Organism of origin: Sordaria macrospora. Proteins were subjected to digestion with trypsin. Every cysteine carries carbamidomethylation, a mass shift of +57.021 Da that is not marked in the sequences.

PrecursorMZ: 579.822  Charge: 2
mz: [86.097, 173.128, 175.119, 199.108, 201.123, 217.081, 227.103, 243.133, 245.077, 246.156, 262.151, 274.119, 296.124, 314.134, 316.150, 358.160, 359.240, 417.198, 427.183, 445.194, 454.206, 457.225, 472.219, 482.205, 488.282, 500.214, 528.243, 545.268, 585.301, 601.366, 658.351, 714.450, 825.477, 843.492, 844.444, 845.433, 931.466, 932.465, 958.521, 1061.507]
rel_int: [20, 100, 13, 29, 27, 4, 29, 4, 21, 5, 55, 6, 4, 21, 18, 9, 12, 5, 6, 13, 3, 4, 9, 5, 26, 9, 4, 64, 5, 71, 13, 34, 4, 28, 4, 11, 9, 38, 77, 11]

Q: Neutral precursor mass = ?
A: M = (m/z − 1.00728) × 2 = 1157.629 Da.

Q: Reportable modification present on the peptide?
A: No modifications to list.

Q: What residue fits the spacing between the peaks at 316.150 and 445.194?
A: The spacing of 129.044 matches glutamate (E), whose residue mass is 129.043.

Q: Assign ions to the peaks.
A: 175.12: y1 +R | 246.16: y2 +A | 359.24: y3 +I | 488.28: y4 +E | 601.37: y5 +I | 714.45: y6 +I | 843.49: y7 +E | 958.52: y8 +D | 201.12: b2 +SL | 316.15: b3 +D | 445.19: b4 +E | 825.48: y7-18 | 427.18: b4-18 | 173.13: a2 | 417.20: a4 | 217.08: int DE-28 | 243.13: int EI | 245.08: int DE | 358.16: int LDE | 86.10: immonium L/I

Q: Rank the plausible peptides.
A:
1. SLDEIIEIAR, 0.99